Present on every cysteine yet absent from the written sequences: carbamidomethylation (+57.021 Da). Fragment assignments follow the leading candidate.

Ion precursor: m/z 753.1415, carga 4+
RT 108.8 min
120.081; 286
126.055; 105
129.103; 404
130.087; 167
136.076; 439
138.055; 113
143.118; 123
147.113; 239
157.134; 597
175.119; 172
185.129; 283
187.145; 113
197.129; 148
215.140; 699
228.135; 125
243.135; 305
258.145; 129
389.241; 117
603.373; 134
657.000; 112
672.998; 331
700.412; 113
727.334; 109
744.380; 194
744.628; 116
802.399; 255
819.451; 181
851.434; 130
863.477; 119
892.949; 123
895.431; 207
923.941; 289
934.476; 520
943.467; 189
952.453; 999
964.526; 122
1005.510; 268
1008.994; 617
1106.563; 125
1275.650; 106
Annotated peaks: {"147.11": "y1", "389.24": "y3", "603.37": "y5", "819.45": "y7", "934.48": "y8", "1005.51": "y9", "1106.56": "y10", "185.13": "b2", "851.43": "b15^2+", "129.10": "y1-H2O", "130.09": "y1-NH3", "258.15": "y2-H2O", "892.95": "b16-H2O^2+", "157.13": "a2"}
Top hit: AIITINEHLHQTNSETTTADSETILEK
Est. probability: 90%
Close rivals: none
PTMs: none; Elemental formula: C127H209N35O49; Monoisotopic mass: 3008.4938 Da; Precursor mass error: +14.3 ppm; Matched intensity: 34%; Backbone bonds with an ion: 9 of 26; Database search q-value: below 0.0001; Order not shown by the fragments: A1-I2, I3-E15, S21-E22, T23-I24, L25-E26
Probably co-isolated: EILGGGEAQESSHTYGLLNQR [z=3] - y1 175.12, b2 243.14, y6 700.41, y7 863.48, y8 964.53, y11 1275.65

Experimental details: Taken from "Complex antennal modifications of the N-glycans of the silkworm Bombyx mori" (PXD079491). Species sampled: Bombyx mori. The study characterises the N-glycome and N-glycoproteome of the silkworm Bombyx mori larvae and pupae, including virus-susceptible and virus-resistant strains, and finds glucuronylated and phosphorylcholine-modified glycans. The deposited run is a HILIC-enriched tryptic glycopeptide sample used to identify which proteins carry these glycans. Recorded for this sample: extract: HILIC glycopeptide enrichment, trypsin in-solution digest. The proteins underwent trypsin digestion. Tandem mass spectra were obtained on Q Exactive HF by means of HCD fragmentation.